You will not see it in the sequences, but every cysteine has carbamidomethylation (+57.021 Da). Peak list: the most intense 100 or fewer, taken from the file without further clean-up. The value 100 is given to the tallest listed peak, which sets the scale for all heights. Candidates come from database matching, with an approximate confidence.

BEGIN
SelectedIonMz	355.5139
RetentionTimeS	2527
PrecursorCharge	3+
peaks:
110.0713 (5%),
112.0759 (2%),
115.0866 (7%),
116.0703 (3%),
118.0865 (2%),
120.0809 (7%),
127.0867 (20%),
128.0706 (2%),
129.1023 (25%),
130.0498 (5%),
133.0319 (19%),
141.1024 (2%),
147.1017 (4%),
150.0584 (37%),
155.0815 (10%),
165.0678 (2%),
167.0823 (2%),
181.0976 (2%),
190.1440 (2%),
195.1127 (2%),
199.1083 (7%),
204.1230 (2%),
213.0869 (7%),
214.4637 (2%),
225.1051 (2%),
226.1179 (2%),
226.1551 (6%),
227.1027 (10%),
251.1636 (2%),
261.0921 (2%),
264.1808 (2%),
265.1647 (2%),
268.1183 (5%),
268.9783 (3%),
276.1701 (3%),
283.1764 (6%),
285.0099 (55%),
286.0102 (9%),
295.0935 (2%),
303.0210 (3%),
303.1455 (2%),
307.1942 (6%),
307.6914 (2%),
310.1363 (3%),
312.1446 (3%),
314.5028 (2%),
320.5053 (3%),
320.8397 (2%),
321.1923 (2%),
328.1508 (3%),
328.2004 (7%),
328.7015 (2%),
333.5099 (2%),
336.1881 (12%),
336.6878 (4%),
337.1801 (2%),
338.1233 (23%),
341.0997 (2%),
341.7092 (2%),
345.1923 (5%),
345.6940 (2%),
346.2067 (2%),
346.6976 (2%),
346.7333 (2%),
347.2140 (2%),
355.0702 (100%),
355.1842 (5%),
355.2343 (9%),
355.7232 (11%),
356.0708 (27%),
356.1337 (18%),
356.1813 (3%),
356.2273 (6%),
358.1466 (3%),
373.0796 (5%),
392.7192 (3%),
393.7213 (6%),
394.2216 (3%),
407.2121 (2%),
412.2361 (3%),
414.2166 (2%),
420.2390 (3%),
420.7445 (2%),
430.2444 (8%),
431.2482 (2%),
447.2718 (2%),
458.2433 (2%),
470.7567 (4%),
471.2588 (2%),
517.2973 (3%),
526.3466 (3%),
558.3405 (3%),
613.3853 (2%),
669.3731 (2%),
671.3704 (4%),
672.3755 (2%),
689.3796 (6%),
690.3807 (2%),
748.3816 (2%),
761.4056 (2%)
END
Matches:
1) GPKFKMPEM: 0.99
PTMs: none; Elemental formula: C48H77N11O12S2; Precursor mass error: +0.4 ppm; Bonds covered: 7 of 8; From protein: Neuroblast differentiation-associated protein AHNAK (AHNAK, Q09666)
Assignments:
120.08 → imm F
127.09 → a2
150.06 → y1
155.08 → b2
261.09 → y2-H2O
265.16 → b3-H2O
283.18 → b3
336.19 → b6-H2O++
336.69 → b6-H2O++ isotope
345.19 → b6++
345.69 → b6++ isotope
358.15 → y3-H2O
393.72 → b7++
394.22 → b7++ isotope
407.21 → FKM internal
412.24 → b4-H2O
430.24 → b4
431.25 → b4 isotope
458.24 → b8++
558.34 → b5
671.37 → b6-H2O
672.38 → b6-H2O isotope
689.38 → b6
690.38 → b6 isotope

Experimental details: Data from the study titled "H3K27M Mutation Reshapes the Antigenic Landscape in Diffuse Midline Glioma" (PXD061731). The sample was taken from Homo sapiens. The study asks how the H3K27M histone mutation shapes HLA class I peptide presentation in paediatric diffuse midline glioma. Patient-derived H3K27M-mutant cell lines and isogenic lines with the mutant allele knocked out were profiled by immunopeptidomics, basal and after IFN-gamma stimulation. This subset holds the untreated BT245 parental and knockout samples, each as two acetonitrile fraction pools. Conditions of this sample: strain: BT245; material: cells; genotype: H3K27M knockout (mutant H3F3A allele disrupted); health: diffuse midline glioma, H3K27-altered; treatment: untreated; medium: tumour stem medium; extract: HLA class I immunoprecipitation (W6/32). The analysis was done without digesting the sample with a protease. Fragmentation by HCD; spectra measured on Orbitrap Exploris 480.